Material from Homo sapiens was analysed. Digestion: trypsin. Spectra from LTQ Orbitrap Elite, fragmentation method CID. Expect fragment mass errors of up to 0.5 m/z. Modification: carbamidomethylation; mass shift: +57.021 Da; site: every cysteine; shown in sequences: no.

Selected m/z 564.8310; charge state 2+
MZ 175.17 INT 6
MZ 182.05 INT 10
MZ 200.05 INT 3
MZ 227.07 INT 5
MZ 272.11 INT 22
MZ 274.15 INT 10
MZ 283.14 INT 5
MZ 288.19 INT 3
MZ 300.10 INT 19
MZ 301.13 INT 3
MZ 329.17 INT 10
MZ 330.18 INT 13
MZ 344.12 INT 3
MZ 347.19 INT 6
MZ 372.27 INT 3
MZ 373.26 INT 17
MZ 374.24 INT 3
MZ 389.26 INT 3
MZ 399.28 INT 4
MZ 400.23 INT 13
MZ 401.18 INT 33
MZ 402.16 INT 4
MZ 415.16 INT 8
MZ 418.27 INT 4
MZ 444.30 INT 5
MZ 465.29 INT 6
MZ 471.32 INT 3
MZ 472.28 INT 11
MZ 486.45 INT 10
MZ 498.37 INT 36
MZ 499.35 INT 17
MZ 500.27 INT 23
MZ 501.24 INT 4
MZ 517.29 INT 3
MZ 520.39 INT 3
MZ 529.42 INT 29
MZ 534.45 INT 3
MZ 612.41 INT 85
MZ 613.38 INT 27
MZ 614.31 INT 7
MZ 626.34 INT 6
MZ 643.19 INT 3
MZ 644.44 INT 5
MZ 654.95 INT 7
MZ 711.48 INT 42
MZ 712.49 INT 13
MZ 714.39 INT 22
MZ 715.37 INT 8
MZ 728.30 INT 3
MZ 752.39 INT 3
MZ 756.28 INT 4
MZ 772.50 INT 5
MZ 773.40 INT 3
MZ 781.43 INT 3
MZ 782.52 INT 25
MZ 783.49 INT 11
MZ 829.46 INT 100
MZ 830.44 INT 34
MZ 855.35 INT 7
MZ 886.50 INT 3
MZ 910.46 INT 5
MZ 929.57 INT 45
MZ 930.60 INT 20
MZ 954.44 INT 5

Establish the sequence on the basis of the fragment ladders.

The precursor m/z of 564.8310 at charge 2+ translates to a neutral mass of 1127.647 Da.

y ladder (C-terminus first), start = water + proton (19.018):
y1 175.17: +156.15 = R
y2 288.19: +113.02 = L/I
y4 498.37: +210.18 = possibly L/I + P
y5 612.41: +114.04 = N
y6 711.48: +99.07 = V
y7 782.52: +71.04 = A
y8 929.57: +147.05 = F
Spacing between the final y ion and MH+: 199.08 = possibly A + K/Q

b fragments, read from the N-terminus, starting with one proton (1.007):
b2 200.05: +199.04 = possibly A + K/Q
b3 347.19: +147.14 = F
b4 418.27: +71.08 = A
b5 517.29: +99.02 = V
b7 728.30: +211.01 = possibly N + P
b9 954.44: +226.14 = possibly E + P, or L/I + L/I
MH+ minus water minus the last b ion: 156.20 = R

From b 728.30, y 498.37 and the neutral mass: 97.01 = P
From b 728.30, y 288.19 and the neutral mass: 113.17 = L/I

Partial sequence: {199.04}FAVNPLLR. I and L are not distinguished.

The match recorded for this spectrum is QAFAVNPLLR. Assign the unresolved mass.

QA accounts for the 199.04 gap (calc. 199.096).
Its calculated mass is 1127.645 Da, and the precursor gives 1127.647.

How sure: 0.99
Annotated peaks: 175.17 is y1, 182.05 is b2-H2O, 200.05 is b2, 288.19 is y2, 329.17 is b3-H2O, 330.18 is b3-NH3, 347.19 is b3, 400.23 is b4-H2O, 401.18 is b4-NH3 or y3, 418.27 is b4, 465.29 is y8 2+, 498.37 is y4, 500.27 is b5-NH3, 501.24 is b5-NH3 13C, 517.29 is b5, 612.41 is y5, 711.48 is y6, 712.49 is y6 13C, 728.30 is b7, 782.52 is y7, 783.49 is y7 13C, 929.57 is y8, 930.60 is y8 13C, 954.44 is b9